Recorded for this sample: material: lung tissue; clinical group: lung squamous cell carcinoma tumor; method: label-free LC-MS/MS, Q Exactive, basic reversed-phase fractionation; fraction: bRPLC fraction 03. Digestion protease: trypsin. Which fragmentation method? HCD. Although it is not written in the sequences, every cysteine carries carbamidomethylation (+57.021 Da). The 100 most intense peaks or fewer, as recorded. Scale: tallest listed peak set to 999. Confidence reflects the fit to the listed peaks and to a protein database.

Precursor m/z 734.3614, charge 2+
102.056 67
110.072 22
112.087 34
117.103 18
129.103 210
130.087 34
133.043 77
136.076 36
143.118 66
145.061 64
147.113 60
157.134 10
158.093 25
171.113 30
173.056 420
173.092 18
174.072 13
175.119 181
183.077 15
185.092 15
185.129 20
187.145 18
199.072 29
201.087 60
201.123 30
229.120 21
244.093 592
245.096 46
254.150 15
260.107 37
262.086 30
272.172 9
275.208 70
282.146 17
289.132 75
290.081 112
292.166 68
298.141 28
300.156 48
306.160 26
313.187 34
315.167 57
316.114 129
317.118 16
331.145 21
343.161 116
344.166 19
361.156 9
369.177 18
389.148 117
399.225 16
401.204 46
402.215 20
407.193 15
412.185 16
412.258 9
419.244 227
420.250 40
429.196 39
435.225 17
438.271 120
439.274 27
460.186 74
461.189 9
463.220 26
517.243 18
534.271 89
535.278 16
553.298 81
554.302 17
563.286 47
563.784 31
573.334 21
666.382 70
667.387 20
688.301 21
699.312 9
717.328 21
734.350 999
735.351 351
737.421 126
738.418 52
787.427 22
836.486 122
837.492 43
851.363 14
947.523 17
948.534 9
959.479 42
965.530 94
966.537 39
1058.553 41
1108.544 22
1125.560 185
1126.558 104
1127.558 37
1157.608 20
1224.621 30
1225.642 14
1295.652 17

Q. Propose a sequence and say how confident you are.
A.
- [Carbamyl]-EAVCEVALDYKK (prob. 99%)

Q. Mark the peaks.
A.
147.11	y1
275.21	y2
438.27	y3
553.30	y4
666.38	y5
737.42	y6
836.49	y7
965.53	y8
1125.56	y9
563.29	y9 2+
1224.62	y10
173.06	b1
244.09	b2
343.16	b3
129.10	y1-H2O
130.09	y1-NH3
947.52	y8-H2O
1108.54	y9-NH3
145.06	a1
315.17	a3
143.12	internal AV-CO
157.13	internal AL-CO
171.11	internal AV
185.13	internal AL
201.12	internal EV-CO
229.12	internal EV
260.11	internal VC
262.09	internal CE-CO
282.15	internal EVA-H2O
290.08	internal CE
292.17	internal YK
300.16	internal EVA
331.15	internal AVC
389.15	internal VCE
399.23	internal VALD
407.19	internal DYK
460.19	internal AVCE
463.22	internal ALDY
102.06	Imm-E
133.04	Imm-C(cam)
136.08	Imm-Y
245.10	b2 iso1
344.17	b3 iso1
439.27	y3 iso1
461.19	internal AVCE iso1
554.30	y4 iso1
563.78	y9 2+ iso1
667.39	y5 iso1
738.42	y6 iso1
837.49	y7 iso1
948.53	y8-H2O iso1
966.54	y8 iso1
1126.56	y9 iso1
1127.56	y9 iso2